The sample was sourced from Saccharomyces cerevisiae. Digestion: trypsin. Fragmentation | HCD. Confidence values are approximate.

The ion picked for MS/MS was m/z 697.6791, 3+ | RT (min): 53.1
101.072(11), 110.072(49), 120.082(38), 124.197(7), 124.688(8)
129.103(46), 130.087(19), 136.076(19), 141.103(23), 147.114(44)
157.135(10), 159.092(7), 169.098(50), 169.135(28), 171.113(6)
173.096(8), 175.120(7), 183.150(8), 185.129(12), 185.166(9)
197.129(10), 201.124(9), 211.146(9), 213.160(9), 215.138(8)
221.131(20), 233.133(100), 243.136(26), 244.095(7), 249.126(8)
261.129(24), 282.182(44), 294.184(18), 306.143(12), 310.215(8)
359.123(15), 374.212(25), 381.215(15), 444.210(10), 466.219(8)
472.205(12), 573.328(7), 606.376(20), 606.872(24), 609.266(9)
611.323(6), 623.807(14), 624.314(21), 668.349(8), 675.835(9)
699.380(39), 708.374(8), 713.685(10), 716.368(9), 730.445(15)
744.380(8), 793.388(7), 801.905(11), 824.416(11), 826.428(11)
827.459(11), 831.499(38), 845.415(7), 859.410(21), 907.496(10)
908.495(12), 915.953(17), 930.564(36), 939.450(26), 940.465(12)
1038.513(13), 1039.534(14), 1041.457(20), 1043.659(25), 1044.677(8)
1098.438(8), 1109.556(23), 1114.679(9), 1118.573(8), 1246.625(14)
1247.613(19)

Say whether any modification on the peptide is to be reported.
Yes, record oxidation on M1 and deamidation on N4.

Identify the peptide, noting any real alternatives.
M(+15.99)LIN(+0.98)DGAIHAVDSNELSFK
Posterior probability: 98%
Runners-up: nothing close

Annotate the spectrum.
m/z 110.072: imm(H)
m/z 120.082: imm(F)
m/z 129.103: y1-H2O+
m/z 130.087: y1-NH3+
m/z 147.114: y1+
m/z 197.129: b2-CH4SO+
m/z 233.133: a2+
m/z 244.095: internal-DGA
m/z 261.129: b2+
m/z 294.184: y2+
m/z 310.215: b3-CH4SO+
m/z 359.123: internal-N(+0.98)DGA
m/z 374.212: b3+
m/z 381.215: y3+
m/z 444.210: internal-SNEL
m/z 623.807: y11++
m/z 624.314: y11++ iso1
m/z 744.380: y14++
m/z 793.388: y15-NH3++
m/z 801.905: y15++
m/z 824.416: y7+
m/z 845.415: b8+
m/z 859.410: y16++
m/z 915.953: y17++
m/z 939.450: y8+
m/z 1038.513: y9+
m/z 1109.556: y10+
m/z 1246.625: y11+